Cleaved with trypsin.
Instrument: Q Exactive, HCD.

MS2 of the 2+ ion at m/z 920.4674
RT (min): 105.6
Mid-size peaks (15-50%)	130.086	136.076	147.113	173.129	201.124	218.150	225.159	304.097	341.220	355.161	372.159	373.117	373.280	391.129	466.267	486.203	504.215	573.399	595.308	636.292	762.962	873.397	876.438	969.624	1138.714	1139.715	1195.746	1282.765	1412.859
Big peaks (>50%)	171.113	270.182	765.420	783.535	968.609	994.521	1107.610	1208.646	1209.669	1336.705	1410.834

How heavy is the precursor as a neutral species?
Mass (neutral) 1838.920 Da, computed as (m/z − 1.00728) × 2.

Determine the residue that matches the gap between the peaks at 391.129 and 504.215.
Gap of 113.086 observed, consistent with residue mass 113.084 for leucine or isoleucine (L/I).

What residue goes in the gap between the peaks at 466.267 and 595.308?
The gap amounts to 129.041; the matching residue is glutamate (E) at residue mass 129.043.

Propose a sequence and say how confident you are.
#1 DGMSLQTLTQGLETFAK: high

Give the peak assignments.
y1 at 147.11; y2 at 218.15; y4 at 466.27; y5 at 595.31; y7 at 765.42; y9 at 994.52; y10 at 1107.61; y11 at 1208.65; y12 at 1336.71; b3 at 304.10; b4 at 391.13; b5 at 504.22; y1-17 at 130.09; y2-17 at 201.12; y8-17 at 876.44; b4-18 at 373.12; b5-18 at 486.20; int. GL at 171.11

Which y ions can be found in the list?
y1, y2, y4, y5, y7, y9, y10, y11 and y12.

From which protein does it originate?
Magnesium-dependent phosphatase 1 (Mdp1, Q9D967), residues 143 to 159.

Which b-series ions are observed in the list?
b3, b4 and b5.